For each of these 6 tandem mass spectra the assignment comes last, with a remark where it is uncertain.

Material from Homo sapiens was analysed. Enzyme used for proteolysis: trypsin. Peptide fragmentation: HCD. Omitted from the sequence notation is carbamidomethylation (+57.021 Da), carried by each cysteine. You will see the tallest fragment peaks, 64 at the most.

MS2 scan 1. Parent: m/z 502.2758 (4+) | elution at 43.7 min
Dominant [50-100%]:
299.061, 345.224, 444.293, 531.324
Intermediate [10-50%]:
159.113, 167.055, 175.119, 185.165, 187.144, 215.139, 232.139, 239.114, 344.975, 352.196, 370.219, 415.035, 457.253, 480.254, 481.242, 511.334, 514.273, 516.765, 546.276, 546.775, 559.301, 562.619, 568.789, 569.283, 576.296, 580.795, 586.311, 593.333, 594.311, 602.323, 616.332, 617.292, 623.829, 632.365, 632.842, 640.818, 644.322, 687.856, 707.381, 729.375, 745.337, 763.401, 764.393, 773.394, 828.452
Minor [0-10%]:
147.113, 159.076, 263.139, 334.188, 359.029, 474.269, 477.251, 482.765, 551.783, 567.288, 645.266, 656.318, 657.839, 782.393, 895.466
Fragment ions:
y3	345.224
y5	531.324
y4	444.293
b11²⁺	623.829
y6	632.365
y1	175.119
y2	232.139
b12²⁺	687.856
internal TH	239.114
a2	187.144
b5	593.333
b2	215.139
b14-NH3²⁺	773.394
y13²⁺	707.381
b3	352.196
b4	480.254
b10²⁺	559.301
b13-H2O²⁺	729.375
y12²⁺	657.839
b3-H2O	334.188
Suggested sequence: ITHQIVDRPGQ[Deamidated]QTSVIGR
P(correct): 0.90
Lower-ranked matches: ITHQIVDRPGQQ[Deamidated]TSVIGR, probability 0.05
The site of the modification is ambiguous.

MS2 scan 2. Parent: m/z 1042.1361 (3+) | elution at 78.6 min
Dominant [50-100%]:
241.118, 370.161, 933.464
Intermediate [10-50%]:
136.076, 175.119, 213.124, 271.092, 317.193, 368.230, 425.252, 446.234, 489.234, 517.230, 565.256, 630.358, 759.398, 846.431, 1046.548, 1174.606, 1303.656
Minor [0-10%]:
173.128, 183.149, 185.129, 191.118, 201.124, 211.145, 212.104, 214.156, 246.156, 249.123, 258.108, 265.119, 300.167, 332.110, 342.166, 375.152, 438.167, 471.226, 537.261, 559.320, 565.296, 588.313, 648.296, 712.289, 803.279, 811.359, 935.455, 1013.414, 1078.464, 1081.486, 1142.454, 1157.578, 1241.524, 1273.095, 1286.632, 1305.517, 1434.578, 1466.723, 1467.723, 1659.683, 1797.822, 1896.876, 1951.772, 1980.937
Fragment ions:
y9	933.464
immonium Y	136.076
y10	1046.548
y8	846.431
y1	175.119
y6	630.358
y11	1174.606
y3	317.193
y12	1303.656
y7	759.398
internal PLCGH	565.256
y4	446.234
y11-NH3	1157.578
y5	559.320
y2	246.156
internal EQ	258.108
y16	1797.822
internal SSEA	375.152
internal AL	185.129
y12-NH3	1286.632
internal PL-CO	183.149
y13 isotope	1467.723
y17	1896.876
internal PL	211.145
internal LS	201.124
internal LS-CO	173.128
y3-NH3	300.167
y13	1466.723
internal SDE	332.110
Suggested sequence: [Acetyl]-VDEFPLCGHMVSDEYEQLSSEALEAAR
P(correct): 0.99
Lower-ranked matches: -

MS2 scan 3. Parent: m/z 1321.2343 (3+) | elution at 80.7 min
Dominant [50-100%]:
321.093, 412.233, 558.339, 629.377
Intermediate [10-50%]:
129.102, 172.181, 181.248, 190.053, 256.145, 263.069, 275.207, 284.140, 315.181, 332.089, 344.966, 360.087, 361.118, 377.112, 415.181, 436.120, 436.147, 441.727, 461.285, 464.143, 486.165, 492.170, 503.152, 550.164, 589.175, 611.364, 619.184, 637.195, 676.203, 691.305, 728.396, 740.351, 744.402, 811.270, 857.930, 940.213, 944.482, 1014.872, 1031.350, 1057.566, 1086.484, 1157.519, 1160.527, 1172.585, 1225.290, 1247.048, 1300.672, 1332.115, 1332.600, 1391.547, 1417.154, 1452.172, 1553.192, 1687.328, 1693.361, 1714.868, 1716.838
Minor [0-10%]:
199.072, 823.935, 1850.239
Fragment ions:
y5	629.377
y4	558.339
internal PWK	412.233
y15	1714.868
b5	637.195
y9	1057.566
b4	550.164
y2	275.207
b6-H2O	676.203
y15²⁺	857.930
y1-H2O	129.102
y10	1172.585
y8	944.482
y6	744.402
y11	1300.672
b5-H2O	619.184
y27²⁺	1452.172
y3	461.285
y20²⁺	1160.527
y29²⁺	1553.192
internal LGDE	415.181
Suggested sequence: [Carbamyl]-M[Oxidation]MNNSGYSDAGLGLGDETDEMPSTEKDLAEDAPWKK
P(correct): 0.45
Lower-ranked matches: [Carbamyl]-MM[Oxidation]NNSGYSDAGLGLGDETDEMPSTEKDLAEDAPWKK, probability 0.45
The site of the modification is ambiguous.

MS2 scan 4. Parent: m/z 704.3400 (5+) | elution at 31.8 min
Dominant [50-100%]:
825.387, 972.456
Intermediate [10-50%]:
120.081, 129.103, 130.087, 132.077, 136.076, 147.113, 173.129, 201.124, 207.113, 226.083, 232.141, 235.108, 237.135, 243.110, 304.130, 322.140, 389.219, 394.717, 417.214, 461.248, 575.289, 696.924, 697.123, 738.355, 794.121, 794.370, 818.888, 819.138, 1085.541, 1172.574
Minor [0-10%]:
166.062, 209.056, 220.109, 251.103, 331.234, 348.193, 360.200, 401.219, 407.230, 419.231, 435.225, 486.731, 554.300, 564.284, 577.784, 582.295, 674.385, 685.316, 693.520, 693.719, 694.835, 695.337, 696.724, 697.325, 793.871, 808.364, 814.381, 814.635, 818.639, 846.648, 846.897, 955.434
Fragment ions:
y8	972.456
y7	825.387
internal AY-CO	207.113
internal AYS	322.140
y10	1172.574
internal AYS-H2O	304.130
internal AY	235.108
y6	738.355
immonium Y	136.076
y5	575.289
y9	1085.541
internal QN	243.110
internal LS-CO	173.129
y2	232.141
immonium F	120.081
y4	461.248
internal LS	201.124
internal AYSL	435.225
y8²⁺	486.731
y12-H2O²⁺ isotope	695.337
y12-H2O²⁺	694.835
y3	360.200
internal SLF	348.193
internal YS	251.103
y10-H2O²⁺	577.784
y8-NH3	955.434
y7-NH3	808.364
Suggested sequence: [Acetyl]-PLQNFTLCFRAYSDLSRAYSLFSYNTQGR
P(correct): 0.90
Lower-ranked matches: -

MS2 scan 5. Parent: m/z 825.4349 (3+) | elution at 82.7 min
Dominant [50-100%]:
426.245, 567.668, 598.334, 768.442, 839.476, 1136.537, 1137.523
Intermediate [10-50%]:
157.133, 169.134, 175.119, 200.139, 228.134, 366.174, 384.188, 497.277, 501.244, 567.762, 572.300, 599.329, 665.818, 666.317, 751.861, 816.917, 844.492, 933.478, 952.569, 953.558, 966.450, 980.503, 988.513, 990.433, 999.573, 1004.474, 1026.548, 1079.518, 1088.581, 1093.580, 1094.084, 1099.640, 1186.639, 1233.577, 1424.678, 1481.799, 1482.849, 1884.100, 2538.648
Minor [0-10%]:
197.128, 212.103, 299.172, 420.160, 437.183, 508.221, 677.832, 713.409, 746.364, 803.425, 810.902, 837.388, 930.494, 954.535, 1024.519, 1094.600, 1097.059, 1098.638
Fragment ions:
y9	839.476
y8	768.442
y4	426.245
y6	598.334
y5	497.277
y12	1186.639
y11	1099.640
y10	952.569
y1	175.119
y21²⁺	1026.548
b19-H2O²⁺	980.503
y19²⁺	954.535
Suggested sequence: [Carbamyl]-QHNSGPNSKPVVSFIAGLTAPPGR
P(correct): 0.90
Lower-ranked matches: -

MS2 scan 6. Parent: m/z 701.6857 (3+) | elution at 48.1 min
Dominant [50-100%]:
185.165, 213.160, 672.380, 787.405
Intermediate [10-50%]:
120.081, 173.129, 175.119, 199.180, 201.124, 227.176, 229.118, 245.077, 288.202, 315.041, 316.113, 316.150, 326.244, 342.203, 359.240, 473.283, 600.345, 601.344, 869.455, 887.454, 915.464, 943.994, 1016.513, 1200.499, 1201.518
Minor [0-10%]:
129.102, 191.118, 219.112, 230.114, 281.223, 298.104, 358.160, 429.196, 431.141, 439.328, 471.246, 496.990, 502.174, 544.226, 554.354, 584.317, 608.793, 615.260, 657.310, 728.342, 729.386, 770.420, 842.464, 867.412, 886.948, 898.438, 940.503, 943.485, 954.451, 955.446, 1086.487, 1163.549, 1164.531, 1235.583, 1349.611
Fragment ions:
b2	213.160
a2	185.165
y7	787.405
y6	672.380
y9	1016.513
b3	326.244
y5	601.344
y4	473.283
y8	915.464
y1	175.119
internal IL-CO	199.180
y2	288.202
y3	359.240
internal DE	245.077
internal LD-CO	201.124
internal DEA	316.113
internal IL	227.176
internal ILD	342.203
b8	869.455
internal LD	229.118
internal DEAD	431.141
b9	940.503
b4	439.328
y8-NH3	898.438
internal LDE	358.160
internal TQ	230.114
y10	1163.549
internal DEA-H2O	298.104
y12	1349.611
internal LDEA	429.196
b5	554.354
internal ILDE	471.246
y11-H2O²⁺	608.793
y5-NH3	584.317
Suggested sequence: LVILDEADAM[Oxidation]TQDAQNALR
P(correct): 0.99
Lower-ranked matches: -